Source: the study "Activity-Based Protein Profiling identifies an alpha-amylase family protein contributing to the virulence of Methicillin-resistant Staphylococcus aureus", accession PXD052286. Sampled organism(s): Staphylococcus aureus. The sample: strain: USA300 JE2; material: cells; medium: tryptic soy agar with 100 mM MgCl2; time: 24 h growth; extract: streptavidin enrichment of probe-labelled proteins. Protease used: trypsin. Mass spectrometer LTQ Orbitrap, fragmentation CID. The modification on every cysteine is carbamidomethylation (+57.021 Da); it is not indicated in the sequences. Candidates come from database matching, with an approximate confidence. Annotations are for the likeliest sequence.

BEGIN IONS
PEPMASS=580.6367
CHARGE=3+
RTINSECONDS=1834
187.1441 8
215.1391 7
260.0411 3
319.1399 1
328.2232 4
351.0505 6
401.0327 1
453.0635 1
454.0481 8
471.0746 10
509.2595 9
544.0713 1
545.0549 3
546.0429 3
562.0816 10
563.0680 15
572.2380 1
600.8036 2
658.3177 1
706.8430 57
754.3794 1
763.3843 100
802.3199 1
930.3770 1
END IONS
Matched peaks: 600.8036: y11++; 658.3177: y12++; 706.8430: y13++; 763.3843: y14++; 509.2595: y14+++; 215.1391: b2; 328.2232: b3; 754.3794: y14-H2O++; 187.1441: a2
Candidate peptides: {"TILPDDHPYSIGNLGK": "90%"}
Modifications: none
Elemental formula: C78H122N20O25
Mass error: -0.4 ppm